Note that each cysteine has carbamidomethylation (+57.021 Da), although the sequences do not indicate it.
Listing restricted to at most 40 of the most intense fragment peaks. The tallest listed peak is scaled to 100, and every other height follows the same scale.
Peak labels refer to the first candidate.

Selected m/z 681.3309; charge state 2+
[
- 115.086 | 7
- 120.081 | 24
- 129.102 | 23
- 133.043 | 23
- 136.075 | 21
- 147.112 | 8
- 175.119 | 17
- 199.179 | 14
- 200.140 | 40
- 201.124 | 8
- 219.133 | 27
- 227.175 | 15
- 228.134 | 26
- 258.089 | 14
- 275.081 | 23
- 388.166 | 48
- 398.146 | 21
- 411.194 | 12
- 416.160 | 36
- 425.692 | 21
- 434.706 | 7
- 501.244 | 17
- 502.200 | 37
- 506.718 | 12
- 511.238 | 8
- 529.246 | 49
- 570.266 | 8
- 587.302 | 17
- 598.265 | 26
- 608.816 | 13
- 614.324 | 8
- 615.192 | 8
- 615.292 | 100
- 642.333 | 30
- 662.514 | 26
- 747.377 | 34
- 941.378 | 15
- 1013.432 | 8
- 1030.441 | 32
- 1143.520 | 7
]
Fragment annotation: 133.043 -> imm C(cam), 199.179 -> internal LL-CO, 200.140 -> a2, 201.124 -> y2-H2O, 219.133 -> y2, 227.175 -> internal LL, 228.134 -> b2, 258.089 -> internal PC, 275.081 -> internal CN, 388.166 -> b3, 416.160 -> internal PCSA, 501.244 -> internal LCNI, 502.200 -> b4, 529.246 -> internal PCSAL, 598.265 -> b5-NH3, 615.292 -> b5, 747.377 -> y7, 941.378 -> b8-H2O, 1013.432 -> b9-NH3, 1030.441 -> b9, 1143.520 -> b10
Top hit: NLCNIPCSALLS, confident
Modified residues: only the fixed ones; Elemental formula: C56H96N16O19S2; Monoisotopic mass: 1360.6479 Da; Precursor mass error: -0.5 ppm; Matched intensity: 67%; Backbone bonds with an ion: 6 of 11; Species: Gallus gallus; Order not shown by the fragments: N1-L2, P6-A9, L11-S12

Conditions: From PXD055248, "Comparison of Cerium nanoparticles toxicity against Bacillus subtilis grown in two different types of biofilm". Sampled organism(s): Bacillus subtilis. Sample conditions: strain: NCIB3610. The protease here was trypsin. The spectra were recorded on Q Exactive.